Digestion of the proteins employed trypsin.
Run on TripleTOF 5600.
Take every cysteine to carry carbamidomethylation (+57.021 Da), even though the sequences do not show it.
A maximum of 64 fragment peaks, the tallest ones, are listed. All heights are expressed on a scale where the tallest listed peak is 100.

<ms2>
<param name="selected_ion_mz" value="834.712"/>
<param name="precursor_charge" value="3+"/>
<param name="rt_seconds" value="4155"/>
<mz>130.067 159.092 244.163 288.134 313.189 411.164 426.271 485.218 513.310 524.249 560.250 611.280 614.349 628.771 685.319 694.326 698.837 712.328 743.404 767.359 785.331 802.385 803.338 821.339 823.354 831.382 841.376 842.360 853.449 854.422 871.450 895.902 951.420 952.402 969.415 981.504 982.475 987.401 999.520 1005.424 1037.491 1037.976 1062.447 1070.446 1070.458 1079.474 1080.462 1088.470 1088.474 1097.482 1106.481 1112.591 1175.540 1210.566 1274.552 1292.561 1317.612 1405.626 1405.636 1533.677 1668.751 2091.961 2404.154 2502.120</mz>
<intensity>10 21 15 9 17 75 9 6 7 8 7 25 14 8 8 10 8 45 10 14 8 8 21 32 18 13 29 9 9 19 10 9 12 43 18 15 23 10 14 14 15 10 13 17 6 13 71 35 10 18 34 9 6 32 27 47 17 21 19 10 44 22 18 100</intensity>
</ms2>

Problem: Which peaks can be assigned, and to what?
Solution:
ion	m/z
y(2) +PK	244.163
y(3) +S(+79.97)	411.164
y(4) +I	524.249
y(5) +S	611.280
y(6) +T	712.328
y(7) +E	841.376
y(8) +Q	969.415
y(8)^2	485.218
y(9) +Q	1097.482
y(10) +L	1210.566
y(11)^2 +W	698.837
b(5)	560.250
b(8) +SSS	821.339
b(10) +PS	1005.424
b(11) +T	1106.481
b(12) +W	1292.561
b(13) +L	1405.636
b(14) +Q	1533.677
b(14)^2	767.359
b(15)^2 +Q	831.382
b(16)^2 +E	895.902
b(19) +TSI	2091.961
y(3)-H3PO4	313.189
y(4)-H3PO4	426.271
y(5)-H3PO4	513.310
y(6)-H3PO4	614.349
y(6)-H2O	694.326
y(7)-H3PO4	743.404
y(7)-H2O	823.354
y(8)-H3PO4	871.450
y(8)-H2O	951.420
y(8)-NH3	952.402
y(9)-H3PO4	999.520
y(9)-H2O	1079.474
y(9)-NH3	1080.462
y(10)-H3PO4	1112.591
b(8)-H2O	803.338
b(10)-H2O	987.401
b(11)-H2O	1088.470
b(12)-H2O	1274.552
b(19)-H2O^2	1037.491
b(19)-NH3^2	1037.976
parent	2502.120
int TW	288.134
Imm-W	159.092

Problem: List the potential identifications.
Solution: {"TSFSHSSSPSTWLQQETSIS(+79.97)PK": "very strong, 99%"}

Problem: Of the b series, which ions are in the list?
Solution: b5, b8, b10, b11, b12, b13, b14, b15, b16 and b19.

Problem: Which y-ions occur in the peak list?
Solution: y2, y3, y4, y5, y6, y7, y8, y9, y10 and y11.

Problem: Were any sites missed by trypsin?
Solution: No site was missed.